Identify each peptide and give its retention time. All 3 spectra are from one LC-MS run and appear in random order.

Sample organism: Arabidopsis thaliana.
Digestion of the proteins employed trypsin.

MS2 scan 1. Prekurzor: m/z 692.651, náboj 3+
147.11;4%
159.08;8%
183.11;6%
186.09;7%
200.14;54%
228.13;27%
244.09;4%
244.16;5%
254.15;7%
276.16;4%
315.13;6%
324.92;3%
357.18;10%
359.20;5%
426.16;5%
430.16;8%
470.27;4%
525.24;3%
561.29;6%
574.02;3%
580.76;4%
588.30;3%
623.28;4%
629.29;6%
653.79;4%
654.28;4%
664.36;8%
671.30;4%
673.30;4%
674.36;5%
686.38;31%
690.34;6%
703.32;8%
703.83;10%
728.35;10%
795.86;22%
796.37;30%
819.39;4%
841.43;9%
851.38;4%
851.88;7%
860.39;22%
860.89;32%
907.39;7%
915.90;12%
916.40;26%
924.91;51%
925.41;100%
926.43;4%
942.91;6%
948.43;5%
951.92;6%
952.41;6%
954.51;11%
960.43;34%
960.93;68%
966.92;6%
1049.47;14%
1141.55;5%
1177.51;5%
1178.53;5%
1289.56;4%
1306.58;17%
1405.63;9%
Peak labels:
147.11  y(1)
186.09  GQ internal
200.14  a(2)
228.13  b(2)
276.16  y(2)
315.13  EGQ internal
357.18  b(3)
525.24  y(8)^2
561.29  y(4)
580.76  y(9)-NH3^2
653.79  y(10)^2
654.28  b(6)-NH3
671.30  b(6)
690.34  y(5)
703.32  y(11)^2
795.86  y(13)^2
796.37  y(13)^2 13C
819.39  y(6)
851.38  y(14)-H2O^2
851.88  y(14)-NH3^2
860.39  y(14)^2
860.89  y(14)^2 13C
915.90  y(15)-H2O^2
916.40  y(15)-NH3^2
924.91  y(15)^2
925.41  y(15)^2 13C
948.43  y(7)
951.92  y(16)-NH3^2
960.43  y(16)^2
960.93  y(16)^2 13C
1049.47  y(8)
1289.56  y(10)-NH3
1306.58  y(10)
1405.63  y(11)
Match: (cam)-VAEEGQVEQTEEEREEK
Probability correct: 85%
tR = 41.6 min

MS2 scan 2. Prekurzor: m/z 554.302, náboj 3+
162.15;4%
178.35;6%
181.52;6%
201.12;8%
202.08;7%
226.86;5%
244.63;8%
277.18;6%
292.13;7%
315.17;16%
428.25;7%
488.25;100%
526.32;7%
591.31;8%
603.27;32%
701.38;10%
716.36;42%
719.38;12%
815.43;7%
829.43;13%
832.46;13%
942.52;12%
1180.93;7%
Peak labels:
201.12  SI internal
202.08  b(2)
244.63  y(4)^2
292.13  YQ internal
315.17  b(3)
428.25  b(4)
488.25  y(4)
591.31  b(5)
603.27  y(5)
716.36  y(6)
719.38  b(6)
815.43  b(7)-NH3
829.43  y(7)
832.46  b(7)
942.52  y(8)
Match: NSILYQLLLDPSER
Probability correct: 99%
tR = 116.5 min

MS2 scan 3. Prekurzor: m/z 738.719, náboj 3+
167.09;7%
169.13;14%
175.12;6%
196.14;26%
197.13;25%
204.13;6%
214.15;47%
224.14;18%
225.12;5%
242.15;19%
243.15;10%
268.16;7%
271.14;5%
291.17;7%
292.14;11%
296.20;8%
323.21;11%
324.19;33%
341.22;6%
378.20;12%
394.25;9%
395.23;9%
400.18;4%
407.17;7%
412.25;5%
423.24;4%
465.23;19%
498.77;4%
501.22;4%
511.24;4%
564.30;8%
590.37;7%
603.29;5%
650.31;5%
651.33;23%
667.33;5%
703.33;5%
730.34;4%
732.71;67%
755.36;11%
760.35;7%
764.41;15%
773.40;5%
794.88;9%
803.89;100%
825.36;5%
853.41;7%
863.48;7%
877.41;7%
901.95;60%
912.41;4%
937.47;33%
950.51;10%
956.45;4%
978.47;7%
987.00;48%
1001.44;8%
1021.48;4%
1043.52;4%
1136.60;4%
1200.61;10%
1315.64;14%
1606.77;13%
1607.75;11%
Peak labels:
169.13  PV-CO internal
197.13  PV internal
204.13  y(2)
214.15  a(2)
224.14  b(2)-H2O
225.12  b(2)-NH3
242.15  b(2)
268.16  VAP internal
291.17  y(3)
292.14  PH(cam) internal
323.21  b(3)-H2O
324.19  b(3)-NH3
341.22  b(3)
378.20  y(4)
394.25  b(4)-H2O
395.23  b(4)-NH3
407.17  PH(cam)D internal
423.24  y(9)-H2O^2
465.23  y(5)
498.77  b(9)-H2O^2
564.30  y(6)
590.37  b(6)-H2O
603.29  PVPH(cam)D internal
651.33  y(7)
667.33  b(12)-H2O^2
732.71  precursor-H2O^3
755.36  y(14)^2
764.41  y(8)
773.40  b(14)-H2O^2
794.88  y(15)-H2O^2
803.89  y(15)^2
863.48  y(9)
901.95  y(17)^2
937.47  y(18)^2
950.51  y(10)
987.00  y(19)^2
1200.61  y(12)
1315.64  y(13)
1606.77  y(15)
Match: QIVAPVPH(cam)DSYSVLSVSSSGK
Probability correct: 90%
tR = 77.5 min